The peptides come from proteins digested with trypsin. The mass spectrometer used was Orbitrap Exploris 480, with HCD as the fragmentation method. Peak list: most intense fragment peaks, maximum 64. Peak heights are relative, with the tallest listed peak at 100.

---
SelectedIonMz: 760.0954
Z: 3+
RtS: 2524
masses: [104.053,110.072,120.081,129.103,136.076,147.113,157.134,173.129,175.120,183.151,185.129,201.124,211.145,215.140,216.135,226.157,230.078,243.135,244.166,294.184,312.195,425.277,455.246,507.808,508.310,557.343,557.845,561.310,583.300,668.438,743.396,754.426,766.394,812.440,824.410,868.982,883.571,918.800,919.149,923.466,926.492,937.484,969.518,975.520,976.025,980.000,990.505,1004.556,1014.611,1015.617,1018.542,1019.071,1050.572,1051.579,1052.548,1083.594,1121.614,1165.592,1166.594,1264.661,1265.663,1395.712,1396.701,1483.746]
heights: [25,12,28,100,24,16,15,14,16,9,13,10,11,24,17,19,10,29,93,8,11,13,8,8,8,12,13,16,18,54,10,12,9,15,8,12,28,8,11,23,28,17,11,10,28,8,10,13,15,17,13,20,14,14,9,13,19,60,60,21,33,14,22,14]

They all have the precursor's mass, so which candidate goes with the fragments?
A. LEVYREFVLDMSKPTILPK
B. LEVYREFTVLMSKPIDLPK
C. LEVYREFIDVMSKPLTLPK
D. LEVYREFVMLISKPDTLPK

The answer is LEVYREFIDVMSKPLTLPK, option C.

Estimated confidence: very strong, 99%
Peak annotations: {"104.053": "immonium M", "120.081": "immonium F", "129.103": "y1-H2O", "136.076": "immonium Y", "147.113": "y1", "215.140": "a2", "226.157": "y2-H2O", "243.135": "b2", "244.166": "y2", "294.184": "int. PLT-H2O", "312.195": "int. PLT", "425.277": "int. PLTL", "507.808": "y9++", "508.310": "y9++ M+1", "557.343": "y10++", "557.845": "y10++ M+1", "583.300": "b9++", "668.438": "y6", "754.426": "precursor-NH3+++", "883.571": "y8", "937.484": "b7", "1014.611": "y9", "1015.617": "y9 M+1", "1050.572": "b8", "1051.579": "b8 M+1", "1165.592": "b9", "1166.594": "b9 M+1", "1264.661": "b10", "1265.663": "b10 M+1", "1395.712": "b11"}